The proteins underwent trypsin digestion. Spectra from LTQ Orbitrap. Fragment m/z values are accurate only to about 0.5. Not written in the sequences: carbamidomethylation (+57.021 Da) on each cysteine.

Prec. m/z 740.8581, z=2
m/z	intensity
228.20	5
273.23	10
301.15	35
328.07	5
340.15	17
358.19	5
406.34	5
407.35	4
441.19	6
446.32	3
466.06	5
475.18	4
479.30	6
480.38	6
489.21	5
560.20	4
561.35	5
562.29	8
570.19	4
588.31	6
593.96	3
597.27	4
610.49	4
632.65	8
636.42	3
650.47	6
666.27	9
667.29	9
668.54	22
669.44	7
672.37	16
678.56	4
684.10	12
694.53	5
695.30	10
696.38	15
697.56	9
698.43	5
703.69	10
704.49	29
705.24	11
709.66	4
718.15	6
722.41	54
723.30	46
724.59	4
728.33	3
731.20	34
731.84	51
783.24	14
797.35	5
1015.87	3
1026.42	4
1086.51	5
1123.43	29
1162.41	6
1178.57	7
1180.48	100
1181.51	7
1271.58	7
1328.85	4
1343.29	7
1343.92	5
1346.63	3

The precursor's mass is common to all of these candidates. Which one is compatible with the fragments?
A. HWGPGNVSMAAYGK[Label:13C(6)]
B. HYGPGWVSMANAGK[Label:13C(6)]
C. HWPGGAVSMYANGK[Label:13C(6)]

Choice B, HYGPGWVSMANAGK[Label:13C(6)]. The matched b and y ions number 5 for A, 19 for B and 7 for C.

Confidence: 99%
Peaks accounted for:
- 466.06: y5
- 597.27: y6
- 684.10: y7
- 783.24: y8
- 1026.42: y10
- 1123.43: y11
- 562.29: y11^2+
- 1180.48: y12
- 672.37: y13^2+
- 301.15: b2
- 358.19: b3
- 797.35: b7
- 1086.51: b10
- 1271.58: b12
- 666.27: y7-H2O
- 667.29: y7-NH3
- 1162.41: y12-H2O
- 340.15: b3-H2O
- 273.23: a2
- 731.84: prec-H2O^2+
- 1181.51: y12 iso1